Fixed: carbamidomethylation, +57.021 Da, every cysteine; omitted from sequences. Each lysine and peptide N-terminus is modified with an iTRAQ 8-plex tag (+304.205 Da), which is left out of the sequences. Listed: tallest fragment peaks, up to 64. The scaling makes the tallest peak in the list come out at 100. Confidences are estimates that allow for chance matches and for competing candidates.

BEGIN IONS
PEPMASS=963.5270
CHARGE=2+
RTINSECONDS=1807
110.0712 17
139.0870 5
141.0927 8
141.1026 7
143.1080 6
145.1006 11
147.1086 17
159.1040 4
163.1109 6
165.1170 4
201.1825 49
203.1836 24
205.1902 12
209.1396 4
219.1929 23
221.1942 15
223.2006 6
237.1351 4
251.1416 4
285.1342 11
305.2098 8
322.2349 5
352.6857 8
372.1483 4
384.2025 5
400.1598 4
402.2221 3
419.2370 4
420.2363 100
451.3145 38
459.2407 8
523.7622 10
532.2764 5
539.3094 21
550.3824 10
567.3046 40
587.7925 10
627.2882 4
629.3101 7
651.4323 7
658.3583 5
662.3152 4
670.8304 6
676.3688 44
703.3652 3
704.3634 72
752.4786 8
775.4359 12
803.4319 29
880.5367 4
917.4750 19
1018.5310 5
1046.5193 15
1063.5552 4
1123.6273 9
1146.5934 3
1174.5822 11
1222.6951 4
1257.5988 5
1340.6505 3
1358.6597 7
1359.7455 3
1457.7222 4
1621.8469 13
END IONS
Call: DFHVNEQTTVK
Estimated probability: 0.99
Mass error: -3.8 ppm | Bond coverage: 10 of 10 | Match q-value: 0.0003 | Neutral mass: 1925.039 Da | Order taken from the database: none
Identified fragments:
110.0712: Imm-H
209.1396: internal-HV-CO
237.1351: internal-HV
285.1342: internal-FH
305.2098: intact tag
372.1483: internal-NEQ
384.2025: internal-FHV
420.2363: b1
451.3145: y1
459.2407: b5++
523.7622: b6++
539.3094: a2
550.3824: y2
567.3046: b2
587.7925: b7++
629.3101: b8-H2O++
651.4323: y3
676.3688: a3
704.3634: b3
752.4786: y4
775.4359: a4
803.4319: b4
880.5367: y5
917.4750: b5
1046.5193: b6
1123.6273: y7
1174.5822: b7
1222.6951: y8
1257.5988: b8-H2O
1358.6597: b9-H2O
1359.7455: y9
1457.7222: b10-H2O

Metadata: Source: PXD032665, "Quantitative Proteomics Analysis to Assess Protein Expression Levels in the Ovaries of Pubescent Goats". Sample origin: Capra hircus. Conditions of this sample: strain: Anhui white goat; material: ovary; itraq mix: prepubertal and pubertal ovaries. Digestion protease: trypsin. Spectra were acquired on Q Exactive HF.